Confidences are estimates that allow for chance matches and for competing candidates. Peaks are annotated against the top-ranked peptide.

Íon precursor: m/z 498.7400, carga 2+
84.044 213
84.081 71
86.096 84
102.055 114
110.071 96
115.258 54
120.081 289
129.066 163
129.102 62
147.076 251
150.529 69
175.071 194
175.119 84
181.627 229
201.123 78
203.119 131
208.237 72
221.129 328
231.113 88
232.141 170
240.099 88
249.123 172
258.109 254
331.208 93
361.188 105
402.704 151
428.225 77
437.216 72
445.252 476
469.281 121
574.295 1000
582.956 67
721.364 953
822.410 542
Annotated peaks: 84.04 immonium E-H2O, 102.06 immonium E, 120.08 immonium F, 147.08 a2, 175.07 b2, 175.12 y1, 221.13 internal-TF-CO, 231.11 internal-TF-H2O, 232.14 y2, 249.12 internal-TF, 258.11 b3-H2O, 331.21 y3, 361.19 y6 2+, 402.70 y7-H2O 2+, 428.23 y4-NH3, 445.25 y4, 574.30 y5, 721.36 y6, 822.41 y7
Possible peptides: {"SSTFENVGR": "secure, 99%"}
Molecular formula: C41H65N13O16 | Monoisotopic mass: 995.4672 Da | Precursor mass error: -1.8 ppm | Explained intensity: 79% | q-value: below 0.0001 | Stretches of unproven order: none

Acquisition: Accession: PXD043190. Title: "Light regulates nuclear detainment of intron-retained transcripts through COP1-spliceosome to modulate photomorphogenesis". Material from Arabidopsis thaliana was analysed. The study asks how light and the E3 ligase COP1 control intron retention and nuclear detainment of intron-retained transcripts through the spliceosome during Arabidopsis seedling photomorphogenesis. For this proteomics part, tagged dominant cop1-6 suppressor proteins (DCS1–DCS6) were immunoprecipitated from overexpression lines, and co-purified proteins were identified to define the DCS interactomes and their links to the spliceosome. Recorded for this sample: genotype: DCS1 overexpression (YFP tag); treatment: immunoprecipitation bait DCS1 (YFP tag). The enzyme used for digestion was trypsin. These are HCD spectra acquired on Orbitrap Fusion.